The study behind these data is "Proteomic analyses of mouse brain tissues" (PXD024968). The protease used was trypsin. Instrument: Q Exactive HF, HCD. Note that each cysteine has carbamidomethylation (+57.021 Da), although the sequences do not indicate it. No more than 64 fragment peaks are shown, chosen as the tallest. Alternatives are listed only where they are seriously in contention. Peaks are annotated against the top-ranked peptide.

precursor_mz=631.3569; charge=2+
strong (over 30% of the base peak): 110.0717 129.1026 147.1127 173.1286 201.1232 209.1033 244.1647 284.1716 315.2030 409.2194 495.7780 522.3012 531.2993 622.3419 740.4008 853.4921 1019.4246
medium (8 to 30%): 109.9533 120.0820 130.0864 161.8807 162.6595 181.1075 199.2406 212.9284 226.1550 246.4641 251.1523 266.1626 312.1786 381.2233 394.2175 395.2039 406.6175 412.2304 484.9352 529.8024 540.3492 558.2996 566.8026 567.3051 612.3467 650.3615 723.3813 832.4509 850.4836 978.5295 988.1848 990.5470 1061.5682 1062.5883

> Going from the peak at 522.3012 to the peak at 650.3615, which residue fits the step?
Peak-to-peak difference 128.0603; matches glutamine (Q), residue mass 128.0586.

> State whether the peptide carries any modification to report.
No, none to report.

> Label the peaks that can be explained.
{"imm H": 110.0717, "y1-H2O": 129.1026, "y1-NH3": 130.0864, "y1": 147.1127, "a2": 173.1286, "int(AH-CO)": 181.1075, "b2": 201.1232, "int(AH)": 209.1033, "a3": 244.1647, "int(HI)": 251.1523, "y2-H2O": 266.1626, "y2": 284.1716, "a4": 381.2233, "y3-H2O": 394.2175, "y3-NH3": 395.2039, "b4": 409.2194, "y3": 412.2304, "y8^2+": 495.7780, "b5": 522.3012, "y9^2+": 531.2993, "b10^2+": 558.2996, "y5": 612.3467, "b6": 650.3615, "y6-NH3": 723.3813, "y6": 740.4008, "b8": 850.4836, "y7": 853.4921, "b9": 978.5295, "y8": 990.5470}

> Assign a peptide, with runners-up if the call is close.
TVAHIQTVQHK (0.99)

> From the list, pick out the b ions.
b2, b4, b5, b6, b8, b9 and b10.

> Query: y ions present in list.
y1, y2, y3, y5, y6, y7, y8 and y9.